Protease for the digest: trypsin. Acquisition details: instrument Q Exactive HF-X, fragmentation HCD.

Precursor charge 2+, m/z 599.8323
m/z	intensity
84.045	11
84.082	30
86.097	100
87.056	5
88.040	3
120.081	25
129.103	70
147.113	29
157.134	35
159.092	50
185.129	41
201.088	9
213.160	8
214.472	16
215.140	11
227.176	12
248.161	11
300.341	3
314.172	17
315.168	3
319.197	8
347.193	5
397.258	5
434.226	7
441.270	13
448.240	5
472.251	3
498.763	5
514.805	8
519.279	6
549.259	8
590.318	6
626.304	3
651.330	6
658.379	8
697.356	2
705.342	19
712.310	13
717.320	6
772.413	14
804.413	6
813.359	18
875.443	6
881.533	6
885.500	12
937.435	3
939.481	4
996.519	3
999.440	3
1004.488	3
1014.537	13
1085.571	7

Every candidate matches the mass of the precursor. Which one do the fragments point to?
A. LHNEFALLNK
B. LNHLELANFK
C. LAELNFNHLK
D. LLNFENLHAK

Answer: C, LAELNFNHLK.

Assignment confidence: secure
Annotation:
- 84.045: Imm-E-H2O
- 84.082: Imm-K-NH3
- 86.097: Imm-L/I
- 87.056: Imm-N
- 120.081: Imm-F
- 129.103: y1-H2O
- 147.113: y1
- 157.134: a2
- 185.129: b2
- 201.088: int AE
- 314.172: b3
- 397.258: y3
- 498.763: y8-H2O++
- 658.379: y5
- 772.413: y6
- 885.500: y7
- 939.481: b8
- 996.519: y8-H2O
- 1014.537: y8
- 1085.571: y9